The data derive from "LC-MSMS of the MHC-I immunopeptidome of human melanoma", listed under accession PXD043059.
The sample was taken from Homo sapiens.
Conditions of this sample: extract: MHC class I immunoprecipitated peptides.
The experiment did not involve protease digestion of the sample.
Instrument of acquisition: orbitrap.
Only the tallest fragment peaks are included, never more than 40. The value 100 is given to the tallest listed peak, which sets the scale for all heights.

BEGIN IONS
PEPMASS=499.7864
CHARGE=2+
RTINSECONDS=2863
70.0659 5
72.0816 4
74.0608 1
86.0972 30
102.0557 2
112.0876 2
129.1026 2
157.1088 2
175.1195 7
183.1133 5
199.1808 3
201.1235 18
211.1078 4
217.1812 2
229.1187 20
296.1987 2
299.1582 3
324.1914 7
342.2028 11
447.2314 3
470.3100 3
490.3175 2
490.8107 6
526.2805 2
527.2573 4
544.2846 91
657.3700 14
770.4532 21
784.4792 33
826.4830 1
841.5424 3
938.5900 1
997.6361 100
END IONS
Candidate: EVLLPSGQR - near certain, 99%
PTMs: none; Formula: C43H75N13O14; Explained intensity: 59%; Bond coverage: 5 of 8; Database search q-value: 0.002; Source protein: Protein strawberry notch homolog 2 (SBNO2, Q9Y2G9); Residues: 263-271; Organism: Homo sapiens; Neutral mass: 997.558 Da
Interpreted peaks: {"175.1195": "y1 +R", "447.2314": "y4 +SGQ", "544.2846": "y5 +P", "657.3700": "y6 +L", "770.4532": "y7 +L", "229.1187": "b2 +EV", "342.2028": "b3 +L", "157.1088": "y1-H2O", "527.2573": "y5-NH3", "211.1078": "b2-H2O", "324.1914": "b3-H2O", "102.0557": "a1", "201.1235": "a2", "70.0659": "Imm-P", "72.0816": "Imm-V", "86.0972": "Imm-L/I", "112.0876": "Imm-R-NH3"}